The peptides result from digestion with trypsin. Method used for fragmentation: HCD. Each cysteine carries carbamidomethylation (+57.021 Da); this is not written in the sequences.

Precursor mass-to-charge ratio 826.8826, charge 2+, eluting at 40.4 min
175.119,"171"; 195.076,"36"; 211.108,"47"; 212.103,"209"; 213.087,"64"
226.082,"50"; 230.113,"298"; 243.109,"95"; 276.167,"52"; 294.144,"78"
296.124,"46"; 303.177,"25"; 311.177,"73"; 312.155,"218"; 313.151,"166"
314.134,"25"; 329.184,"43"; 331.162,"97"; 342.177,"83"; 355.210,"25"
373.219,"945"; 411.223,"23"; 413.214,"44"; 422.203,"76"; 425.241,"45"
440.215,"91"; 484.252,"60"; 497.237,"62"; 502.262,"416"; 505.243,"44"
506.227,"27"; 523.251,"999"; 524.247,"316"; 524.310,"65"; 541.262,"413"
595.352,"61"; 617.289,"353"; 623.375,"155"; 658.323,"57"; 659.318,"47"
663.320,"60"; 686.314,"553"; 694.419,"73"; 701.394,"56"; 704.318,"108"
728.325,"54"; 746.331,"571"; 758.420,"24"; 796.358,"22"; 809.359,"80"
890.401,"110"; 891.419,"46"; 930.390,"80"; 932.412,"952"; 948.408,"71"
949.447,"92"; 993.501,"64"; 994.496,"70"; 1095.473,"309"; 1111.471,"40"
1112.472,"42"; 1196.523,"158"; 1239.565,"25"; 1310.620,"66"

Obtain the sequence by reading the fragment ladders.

Precursor m/z = 826.8826, charge = 2+, neutral mass = 1651.751 Da.

The y-ion series, read from the C-terminus, with a start of 19.018 (water plus a proton):
y1 175.119: +156.101 = R
y2 276.167: +101.048 = T
y3 373.219: +97.052 = P
y4 502.262: +129.043 = tentatively E
y5 617.289: +115.027 = D
y6 746.331: +129.042 = E
y7 932.412: +186.081 = W
y8 1095.473: +163.061 = Y
y9 1196.523: +101.050 = T
Subtracting the last y ion from MH+: 456.23 = an unresolved gap

From these steps alone: (456.23 Da)TYWED(129.043 Da)PTR.

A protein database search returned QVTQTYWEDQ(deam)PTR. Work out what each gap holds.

- QVTQ: calculated 456.233, observed 456.23
- Q(deam): calculated 129.043, observed 129.043
Total: 1651.748 Da calculated, 1651.751 Da from the precursor.

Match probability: 0.95
Fragment matches: [(175.119, "y1"), (211.108, "b2-NH3"), (212.103, "int TQ-H2O"), (230.113, "int TQ"), (276.167, "y2"), (312.155, "b3-NH3"), (313.151, "int TQT-H2O"), (329.184, "b3"), (331.162, "int TQT"), (355.210, "y3-H2O"), (373.219, "y3"), (440.215, "b4-NH3"), (484.252, "y4-H2O"), (502.262, "y4"), (541.262, "b5-NH3"), (617.289, "y5"), (728.325, "y6-H2O"), (746.331, "y6"), (890.401, "b7-NH3"), (932.412, "y7"), (1095.473, "y8"), (1196.523, "y9")]